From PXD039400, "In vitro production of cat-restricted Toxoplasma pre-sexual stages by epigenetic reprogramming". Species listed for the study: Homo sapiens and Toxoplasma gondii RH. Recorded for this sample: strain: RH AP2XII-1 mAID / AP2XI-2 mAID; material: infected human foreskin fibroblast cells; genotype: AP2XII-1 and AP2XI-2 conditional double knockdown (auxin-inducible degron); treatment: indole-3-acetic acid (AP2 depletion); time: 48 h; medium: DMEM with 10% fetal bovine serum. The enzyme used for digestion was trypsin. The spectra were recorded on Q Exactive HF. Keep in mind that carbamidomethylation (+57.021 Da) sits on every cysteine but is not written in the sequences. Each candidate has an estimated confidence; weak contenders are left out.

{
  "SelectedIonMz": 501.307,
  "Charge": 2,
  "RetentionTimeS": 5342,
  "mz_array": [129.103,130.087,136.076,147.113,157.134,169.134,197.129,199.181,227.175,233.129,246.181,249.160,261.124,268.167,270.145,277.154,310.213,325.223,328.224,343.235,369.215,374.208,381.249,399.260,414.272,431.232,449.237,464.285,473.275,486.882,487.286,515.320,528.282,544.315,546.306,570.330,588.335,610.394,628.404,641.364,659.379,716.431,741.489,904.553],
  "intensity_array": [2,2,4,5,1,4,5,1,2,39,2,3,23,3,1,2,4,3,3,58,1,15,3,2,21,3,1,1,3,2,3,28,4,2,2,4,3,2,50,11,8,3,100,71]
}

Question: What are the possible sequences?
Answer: PYLLTAPVK
ID confidence: 99%

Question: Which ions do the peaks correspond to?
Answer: {"129.103": "y1-H2O+", "130.087": "y1-NH3+", "136.076": "Imm-Y", "147.113": "y1+", "169.134": "PV-CO internal", "197.129": "PV internal", "199.181": "LL-CO internal", "227.175": "LL internal", "233.129": "a2+", "246.181": "y2+", "249.160": "y5-H2O++", "261.124": "b2+", "268.167": "APV internal", "270.145": "TAP internal", "277.154": "YL internal", "310.213": "LLT-H2O internal", "325.223": "y3-H2O+", "328.224": "LLT internal", "343.235": "y3+", "369.215": "TAPV internal", "374.208": "b3+", "399.260": "LLTA internal", "414.272": "y4+", "515.320": "y5+", "570.330": "b5-H2O+", "588.335": "b5+", "610.394": "y6-H2O+", "628.404": "y6+", "641.364": "b6-H2O+", "659.379": "b6+", "741.489": "y7+", "904.553": "y8+"}

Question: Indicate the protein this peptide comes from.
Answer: Phosphorylase family protein (BN1205_094720, A0A0F7V4E5, Toxoplasma gondii), residues 156 to 164.

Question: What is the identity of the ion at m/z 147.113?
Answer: At m/z 147.113 the ion is y1+, which denotes the last residue (K), charge 1+.